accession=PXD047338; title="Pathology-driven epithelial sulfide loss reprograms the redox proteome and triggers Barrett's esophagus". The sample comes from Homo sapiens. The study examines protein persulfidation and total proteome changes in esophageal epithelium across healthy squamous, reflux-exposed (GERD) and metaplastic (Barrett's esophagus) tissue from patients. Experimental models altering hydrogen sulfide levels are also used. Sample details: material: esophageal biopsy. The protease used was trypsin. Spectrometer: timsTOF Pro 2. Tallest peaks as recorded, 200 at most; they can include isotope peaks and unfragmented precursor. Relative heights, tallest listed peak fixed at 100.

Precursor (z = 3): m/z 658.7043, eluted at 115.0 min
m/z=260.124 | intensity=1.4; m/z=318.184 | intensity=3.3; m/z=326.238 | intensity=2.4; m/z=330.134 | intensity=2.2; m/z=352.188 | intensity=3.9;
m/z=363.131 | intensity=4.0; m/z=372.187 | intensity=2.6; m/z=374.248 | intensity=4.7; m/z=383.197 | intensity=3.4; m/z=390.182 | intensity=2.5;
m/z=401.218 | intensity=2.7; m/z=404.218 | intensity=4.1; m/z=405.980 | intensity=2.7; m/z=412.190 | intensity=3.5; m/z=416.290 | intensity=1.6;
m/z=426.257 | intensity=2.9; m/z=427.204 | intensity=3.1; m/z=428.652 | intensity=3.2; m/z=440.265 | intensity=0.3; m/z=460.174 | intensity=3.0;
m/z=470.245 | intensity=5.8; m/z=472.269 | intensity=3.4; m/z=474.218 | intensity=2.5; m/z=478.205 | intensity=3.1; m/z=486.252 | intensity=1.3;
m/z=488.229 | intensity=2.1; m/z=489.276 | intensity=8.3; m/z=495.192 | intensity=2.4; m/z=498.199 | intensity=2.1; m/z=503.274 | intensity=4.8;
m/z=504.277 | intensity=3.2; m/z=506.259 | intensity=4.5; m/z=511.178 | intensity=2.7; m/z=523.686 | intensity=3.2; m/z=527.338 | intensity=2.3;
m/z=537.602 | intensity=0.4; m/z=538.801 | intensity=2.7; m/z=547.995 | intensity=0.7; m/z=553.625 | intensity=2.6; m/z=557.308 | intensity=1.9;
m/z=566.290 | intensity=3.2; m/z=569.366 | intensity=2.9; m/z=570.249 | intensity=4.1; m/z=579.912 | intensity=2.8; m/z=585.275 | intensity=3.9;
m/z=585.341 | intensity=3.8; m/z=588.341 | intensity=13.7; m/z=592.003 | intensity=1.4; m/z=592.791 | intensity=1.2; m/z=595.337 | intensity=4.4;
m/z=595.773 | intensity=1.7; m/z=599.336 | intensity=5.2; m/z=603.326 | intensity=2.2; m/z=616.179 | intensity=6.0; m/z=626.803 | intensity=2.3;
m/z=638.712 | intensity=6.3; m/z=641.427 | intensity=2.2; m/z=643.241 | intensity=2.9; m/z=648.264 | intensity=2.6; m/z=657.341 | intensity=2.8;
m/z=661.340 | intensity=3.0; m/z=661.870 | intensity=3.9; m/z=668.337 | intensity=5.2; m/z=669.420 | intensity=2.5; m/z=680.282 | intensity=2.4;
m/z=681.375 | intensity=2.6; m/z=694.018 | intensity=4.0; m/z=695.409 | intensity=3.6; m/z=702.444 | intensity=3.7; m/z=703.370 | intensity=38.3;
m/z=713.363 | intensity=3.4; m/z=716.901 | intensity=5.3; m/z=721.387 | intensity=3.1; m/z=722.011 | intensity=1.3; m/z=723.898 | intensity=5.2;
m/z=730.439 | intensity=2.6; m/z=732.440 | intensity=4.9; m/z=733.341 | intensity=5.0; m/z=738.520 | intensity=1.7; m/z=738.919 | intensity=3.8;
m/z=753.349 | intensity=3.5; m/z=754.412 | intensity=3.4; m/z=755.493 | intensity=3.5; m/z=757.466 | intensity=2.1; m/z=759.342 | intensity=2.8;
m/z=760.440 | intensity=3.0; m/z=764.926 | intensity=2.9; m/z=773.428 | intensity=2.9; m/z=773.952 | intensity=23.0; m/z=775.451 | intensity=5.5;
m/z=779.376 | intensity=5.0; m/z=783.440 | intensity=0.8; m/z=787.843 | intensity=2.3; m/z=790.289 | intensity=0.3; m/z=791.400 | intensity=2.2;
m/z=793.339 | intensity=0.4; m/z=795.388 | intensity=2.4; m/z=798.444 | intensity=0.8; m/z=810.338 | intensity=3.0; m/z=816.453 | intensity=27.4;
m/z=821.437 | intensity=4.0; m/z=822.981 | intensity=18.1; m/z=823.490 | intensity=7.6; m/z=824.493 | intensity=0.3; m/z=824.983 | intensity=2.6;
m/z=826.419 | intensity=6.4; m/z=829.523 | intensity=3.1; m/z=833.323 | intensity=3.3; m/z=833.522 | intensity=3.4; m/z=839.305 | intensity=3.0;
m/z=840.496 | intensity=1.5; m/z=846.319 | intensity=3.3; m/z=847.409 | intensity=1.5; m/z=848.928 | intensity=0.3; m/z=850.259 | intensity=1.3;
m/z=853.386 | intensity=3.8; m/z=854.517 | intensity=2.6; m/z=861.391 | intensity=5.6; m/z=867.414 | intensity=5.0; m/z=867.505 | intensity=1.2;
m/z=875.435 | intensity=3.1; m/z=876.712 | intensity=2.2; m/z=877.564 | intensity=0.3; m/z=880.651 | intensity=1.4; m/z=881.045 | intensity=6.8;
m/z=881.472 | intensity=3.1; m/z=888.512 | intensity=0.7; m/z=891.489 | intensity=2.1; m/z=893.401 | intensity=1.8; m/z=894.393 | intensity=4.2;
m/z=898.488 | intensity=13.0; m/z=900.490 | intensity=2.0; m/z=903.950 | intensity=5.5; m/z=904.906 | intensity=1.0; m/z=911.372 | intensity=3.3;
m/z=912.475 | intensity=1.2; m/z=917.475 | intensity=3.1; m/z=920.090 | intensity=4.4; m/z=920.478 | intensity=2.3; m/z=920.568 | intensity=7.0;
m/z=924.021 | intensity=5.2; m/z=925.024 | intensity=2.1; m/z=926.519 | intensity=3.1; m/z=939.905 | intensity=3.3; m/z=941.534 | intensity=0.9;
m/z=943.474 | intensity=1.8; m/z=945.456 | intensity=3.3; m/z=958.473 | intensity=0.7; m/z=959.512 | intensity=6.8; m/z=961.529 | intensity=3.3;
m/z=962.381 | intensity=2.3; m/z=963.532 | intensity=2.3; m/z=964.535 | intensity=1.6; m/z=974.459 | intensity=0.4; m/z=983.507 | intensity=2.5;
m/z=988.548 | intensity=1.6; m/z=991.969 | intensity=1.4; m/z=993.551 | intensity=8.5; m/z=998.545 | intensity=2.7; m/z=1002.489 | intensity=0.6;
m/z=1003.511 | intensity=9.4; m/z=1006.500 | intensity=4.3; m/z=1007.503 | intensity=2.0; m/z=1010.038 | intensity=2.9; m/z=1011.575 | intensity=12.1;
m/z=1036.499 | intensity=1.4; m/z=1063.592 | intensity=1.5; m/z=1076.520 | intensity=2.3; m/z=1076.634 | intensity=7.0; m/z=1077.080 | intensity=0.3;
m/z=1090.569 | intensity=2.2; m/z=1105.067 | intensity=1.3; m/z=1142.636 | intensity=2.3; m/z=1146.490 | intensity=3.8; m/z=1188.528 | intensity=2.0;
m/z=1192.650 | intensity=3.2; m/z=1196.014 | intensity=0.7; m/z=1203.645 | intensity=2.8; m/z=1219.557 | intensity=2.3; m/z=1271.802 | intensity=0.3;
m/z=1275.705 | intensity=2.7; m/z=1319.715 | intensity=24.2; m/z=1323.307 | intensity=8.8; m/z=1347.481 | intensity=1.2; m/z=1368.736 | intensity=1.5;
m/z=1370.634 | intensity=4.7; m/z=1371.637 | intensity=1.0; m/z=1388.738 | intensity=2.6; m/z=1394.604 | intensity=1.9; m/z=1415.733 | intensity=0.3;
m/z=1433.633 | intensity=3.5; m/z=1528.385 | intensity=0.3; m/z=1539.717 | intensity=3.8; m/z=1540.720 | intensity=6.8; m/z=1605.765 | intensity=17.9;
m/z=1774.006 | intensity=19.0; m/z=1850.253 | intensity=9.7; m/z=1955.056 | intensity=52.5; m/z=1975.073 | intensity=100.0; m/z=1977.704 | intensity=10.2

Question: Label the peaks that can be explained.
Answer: y3 +KAR = 374.248; y4 +D = 489.276; y5 +V = 588.341; y6 +D = 703.370; y6++ = 352.188; y7 +L = 816.453; y8 +F = 963.532; y9++ +L = 538.801; y11 +KD = 1319.715; y12++ +L = 716.901; y14++ +VL = 822.981; y15 +E = 1774.006; y15+++ = 592.003; b3 +EAE = 330.134; b8 = 898.488; b9 +L = 1011.575; b16++ = 900.490; y7-H2O = 798.444; y13-NH3++ = 764.926; b8-NH3 = 881.472; b9-H2O = 993.551; b12-H2O = 1368.736; b16-H2O++ = 891.489; int. KDLF = 504.277; y14++ iso1 = 823.490; y8 iso1 = 964.535

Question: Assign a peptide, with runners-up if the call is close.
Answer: EAEVLLKDLFLDVDKAR
How sure: high